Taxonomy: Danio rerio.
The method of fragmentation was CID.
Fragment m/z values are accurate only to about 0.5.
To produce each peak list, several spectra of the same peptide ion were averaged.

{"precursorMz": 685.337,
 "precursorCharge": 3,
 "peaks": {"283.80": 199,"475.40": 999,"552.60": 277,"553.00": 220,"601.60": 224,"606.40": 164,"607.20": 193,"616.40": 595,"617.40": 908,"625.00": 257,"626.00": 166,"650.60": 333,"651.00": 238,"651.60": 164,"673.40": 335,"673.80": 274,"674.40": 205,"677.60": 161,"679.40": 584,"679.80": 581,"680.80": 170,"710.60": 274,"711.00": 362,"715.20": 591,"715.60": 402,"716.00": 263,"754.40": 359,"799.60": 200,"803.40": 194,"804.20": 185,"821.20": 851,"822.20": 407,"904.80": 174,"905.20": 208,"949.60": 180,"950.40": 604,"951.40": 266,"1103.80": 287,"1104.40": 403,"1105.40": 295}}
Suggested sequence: TGSPNPAPVPWPVYDQSNK
Confidence in the match: 90%
Mods: none | Chemical formula: C93H136N24O29 | Explained intensity: 51% | Cleavages seen: 7 of 18
Identified fragments:
mz,ion
617.40,y10^2
821.20,b9
950.40,y8
715.20,y12^2
679.40,precursor-H2O^3
822.20,b9 M+1
1104.40,b11
754.40,y6
650.60,b13^2
1105.40,b11 M+1
552.60,b11^2
951.40,y8 M+1
625.00,b7
601.60,b12^2
905.20,y16^2
799.60,y14^2
607.20,b7-H2O